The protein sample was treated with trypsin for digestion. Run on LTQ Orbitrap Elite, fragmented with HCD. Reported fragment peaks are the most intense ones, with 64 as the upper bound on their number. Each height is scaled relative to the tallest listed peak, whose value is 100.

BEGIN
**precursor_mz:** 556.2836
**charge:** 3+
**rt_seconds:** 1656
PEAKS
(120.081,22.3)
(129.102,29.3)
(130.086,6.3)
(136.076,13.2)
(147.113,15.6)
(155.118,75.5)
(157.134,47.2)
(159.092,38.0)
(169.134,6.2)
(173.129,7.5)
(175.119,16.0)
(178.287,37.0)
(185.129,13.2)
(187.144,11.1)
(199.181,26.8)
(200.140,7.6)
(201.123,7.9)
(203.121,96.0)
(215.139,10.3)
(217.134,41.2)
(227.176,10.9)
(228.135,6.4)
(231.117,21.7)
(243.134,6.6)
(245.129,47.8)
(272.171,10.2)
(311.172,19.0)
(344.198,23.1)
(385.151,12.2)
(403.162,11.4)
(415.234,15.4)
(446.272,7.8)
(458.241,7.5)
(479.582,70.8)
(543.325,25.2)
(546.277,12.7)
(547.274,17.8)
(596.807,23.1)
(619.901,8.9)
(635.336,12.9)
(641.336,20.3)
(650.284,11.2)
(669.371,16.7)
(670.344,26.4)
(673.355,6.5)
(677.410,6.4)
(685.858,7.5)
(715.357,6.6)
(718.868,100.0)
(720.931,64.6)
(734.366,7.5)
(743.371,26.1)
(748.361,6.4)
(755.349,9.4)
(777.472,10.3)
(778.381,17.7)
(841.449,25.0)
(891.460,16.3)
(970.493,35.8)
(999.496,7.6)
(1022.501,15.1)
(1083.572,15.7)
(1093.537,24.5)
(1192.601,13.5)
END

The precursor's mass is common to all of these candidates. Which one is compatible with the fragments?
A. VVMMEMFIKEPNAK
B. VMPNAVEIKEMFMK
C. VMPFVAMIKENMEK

Answer: C
Number of matched b and y ions: 1 for A, 4 for B and 12 for C.

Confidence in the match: 0.99
Matched peaks: [(120.081, "imm(F)"), (129.102, "y1-H2O"), (130.086, "y1-NH3"), (147.113, "y1"), (203.121, "a2"), (231.117, "b2"), (344.198, "internal PFV"), (415.234, "internal PFVA"), (479.582, "y12(3+)"), (546.277, "internal PFVAM"), (547.274, "y9(2+)"), (596.807, "y10(2+)"), (650.284, "y5"), (670.344, "y11(2+)"), (718.868, "y12(2+)"), (778.381, "y6"), (891.460, "y7"), (1022.501, "y8"), (1093.537, "y9"), (1192.601, "y10")]